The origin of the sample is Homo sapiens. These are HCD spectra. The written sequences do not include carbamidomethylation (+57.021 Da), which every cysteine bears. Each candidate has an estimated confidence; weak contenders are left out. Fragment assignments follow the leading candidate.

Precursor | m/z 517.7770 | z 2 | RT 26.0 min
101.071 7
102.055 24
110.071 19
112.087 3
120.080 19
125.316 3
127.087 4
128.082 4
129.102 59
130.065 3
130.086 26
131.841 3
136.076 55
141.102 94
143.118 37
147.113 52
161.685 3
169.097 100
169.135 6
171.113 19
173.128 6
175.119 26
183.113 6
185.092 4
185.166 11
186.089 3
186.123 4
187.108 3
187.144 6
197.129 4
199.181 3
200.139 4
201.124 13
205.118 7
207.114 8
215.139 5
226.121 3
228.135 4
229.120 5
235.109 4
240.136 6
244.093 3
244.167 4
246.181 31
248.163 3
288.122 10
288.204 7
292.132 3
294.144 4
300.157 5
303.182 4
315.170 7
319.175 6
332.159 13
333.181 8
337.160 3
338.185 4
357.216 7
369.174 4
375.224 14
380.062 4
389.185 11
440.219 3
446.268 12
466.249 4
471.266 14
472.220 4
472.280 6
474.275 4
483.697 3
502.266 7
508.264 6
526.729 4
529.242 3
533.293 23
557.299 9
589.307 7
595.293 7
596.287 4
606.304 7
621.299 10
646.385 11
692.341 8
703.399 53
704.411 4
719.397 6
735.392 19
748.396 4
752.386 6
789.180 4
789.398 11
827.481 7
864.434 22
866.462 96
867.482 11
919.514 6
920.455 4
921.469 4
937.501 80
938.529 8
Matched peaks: 147.113 = y1+, 246.181 = y2+, 375.224 = y3+, 533.293 = y5+, 703.399 = y7+, 866.462 = y8+, 937.501 = y9+, 169.097 = b2+, 332.159 = b3+, 389.185 = b4+, 502.266 = b5+, 129.102 = y1-H2O+, 130.086 = y1-NH3+, 357.216 = y3-H2O+, 141.102 = a2+, 143.118 = int(GL-CO), 171.113 = int(GL), 173.128 = int(LS-CO), 183.113 = int(LS-H2O), 201.124 = int(LS), 207.114 = int(AY-CO), 229.120 = int(EV), 235.109 = int(AY), 288.122 = int(SAE), 300.157 = int(AEV), 102.055 = immonium E, 136.076 = immonium Y
Possible identities:
- PAYGLSAEVK 99%
Intensity explained: 64%
Backbone bonds with an ion: 8 of 9
From protein: Calponin-1 (CNN1, P51911)
Location: 10-19
Organism: Homo sapiens
Observed mass: 1033.539 Da